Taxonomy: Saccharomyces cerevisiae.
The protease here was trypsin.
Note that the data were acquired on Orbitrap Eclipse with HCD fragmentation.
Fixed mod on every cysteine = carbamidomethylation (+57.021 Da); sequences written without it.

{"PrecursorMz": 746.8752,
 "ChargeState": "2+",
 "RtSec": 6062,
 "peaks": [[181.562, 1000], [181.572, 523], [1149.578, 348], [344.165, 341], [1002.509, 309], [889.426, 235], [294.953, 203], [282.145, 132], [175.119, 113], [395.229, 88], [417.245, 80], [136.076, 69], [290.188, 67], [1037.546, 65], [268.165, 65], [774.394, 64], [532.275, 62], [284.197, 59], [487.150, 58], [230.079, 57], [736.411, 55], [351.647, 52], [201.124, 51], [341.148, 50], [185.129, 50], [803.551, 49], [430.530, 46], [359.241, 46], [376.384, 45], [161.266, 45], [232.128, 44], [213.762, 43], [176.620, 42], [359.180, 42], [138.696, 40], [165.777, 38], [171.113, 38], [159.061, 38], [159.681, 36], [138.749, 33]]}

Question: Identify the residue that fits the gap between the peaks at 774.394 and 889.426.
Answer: The step is 115.032; aspartate (D) has residue mass 115.027 and matches it.

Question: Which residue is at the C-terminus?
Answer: Arginine, i.e. R.

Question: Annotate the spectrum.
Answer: y9 (1149.578), b2 (344.165), y8 (1002.509), y7 (889.426), y1 (175.119), y3 (417.245), y6 (774.394), y4 (532.275)

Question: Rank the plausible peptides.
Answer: [Acetyl]-MK[Acetyl]FIDELDIER (99%)